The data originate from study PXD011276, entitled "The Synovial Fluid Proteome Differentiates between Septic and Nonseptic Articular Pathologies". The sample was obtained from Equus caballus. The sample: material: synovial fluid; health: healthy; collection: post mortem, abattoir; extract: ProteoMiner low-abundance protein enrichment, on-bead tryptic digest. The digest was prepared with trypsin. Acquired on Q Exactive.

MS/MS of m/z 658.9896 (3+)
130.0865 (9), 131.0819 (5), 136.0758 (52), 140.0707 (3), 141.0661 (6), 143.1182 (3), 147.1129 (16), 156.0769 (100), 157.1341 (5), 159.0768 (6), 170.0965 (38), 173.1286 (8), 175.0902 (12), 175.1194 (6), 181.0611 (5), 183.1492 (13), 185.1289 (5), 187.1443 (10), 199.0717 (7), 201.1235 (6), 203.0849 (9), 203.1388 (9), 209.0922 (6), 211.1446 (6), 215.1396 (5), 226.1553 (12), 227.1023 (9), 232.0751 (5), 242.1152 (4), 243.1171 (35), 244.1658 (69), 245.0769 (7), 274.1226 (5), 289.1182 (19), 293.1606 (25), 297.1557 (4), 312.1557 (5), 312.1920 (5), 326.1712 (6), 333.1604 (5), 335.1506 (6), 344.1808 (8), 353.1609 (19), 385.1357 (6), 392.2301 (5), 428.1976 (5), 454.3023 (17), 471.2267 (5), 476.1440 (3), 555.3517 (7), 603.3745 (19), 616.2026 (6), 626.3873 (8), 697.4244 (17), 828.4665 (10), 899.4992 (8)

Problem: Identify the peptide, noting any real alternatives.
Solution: GTDEC[+57.0215]AIESIAMAATPIPK (high, 99%)

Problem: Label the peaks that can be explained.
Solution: 130.0865: y1-NH3, 131.0819: a2, 141.0661: b2-H2O, 147.1129: y1, 159.0768: b2, 226.1553: y2-H2O, 244.1658: y2, 274.1226: int AMA, 312.1920: int TPI, 385.1357: b4-H2O, 454.3023: y4, 476.1440: int DEC[+57.0215]A, 555.3517: y5, 616.2026: b6-H2O, 626.3873: y6, 697.4244: y7, 828.4665: y8, 899.4992: y9